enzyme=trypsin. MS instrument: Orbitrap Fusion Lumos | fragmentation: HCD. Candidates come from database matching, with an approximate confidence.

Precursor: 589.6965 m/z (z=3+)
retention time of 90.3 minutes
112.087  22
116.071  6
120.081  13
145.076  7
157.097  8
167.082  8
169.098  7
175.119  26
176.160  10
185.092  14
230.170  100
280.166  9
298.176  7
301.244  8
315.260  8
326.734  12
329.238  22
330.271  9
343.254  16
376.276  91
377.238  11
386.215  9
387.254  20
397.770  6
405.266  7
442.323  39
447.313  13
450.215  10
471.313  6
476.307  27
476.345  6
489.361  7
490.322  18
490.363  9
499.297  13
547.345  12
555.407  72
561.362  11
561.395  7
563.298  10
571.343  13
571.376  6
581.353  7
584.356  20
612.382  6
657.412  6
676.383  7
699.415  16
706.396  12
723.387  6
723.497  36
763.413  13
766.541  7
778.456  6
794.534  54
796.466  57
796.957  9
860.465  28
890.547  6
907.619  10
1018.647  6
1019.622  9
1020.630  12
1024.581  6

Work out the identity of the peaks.
112.087 = immonium R-NH3 | 175.119 = y1 | 230.170 = cleaved tag | 280.166 = LPS-H2O internal | 298.176 = LPS internal | 301.244 = a1 | 329.238 = b1 | 386.215 = y4-CH4SO | 442.323 = b2 | 450.215 = y4 | 499.297 = y5-CH4SO | 555.407 = b3 | 563.298 = y5 | 612.382 = y6-CH4SO | 676.383 = y6 | 699.415 = y7-CH4SO | 723.497 = b5 | 763.413 = y7 | 766.541 = a6 | 794.534 = b6 | 796.466 = y8-CH4SO | 860.465 = y8 | 907.619 = b7

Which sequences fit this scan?
(tmt)-VILPAALPSIIAGM(ox)R (0.99)

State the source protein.
Integral membrane protein (cynB, Q7BW13), residues 181 to 195.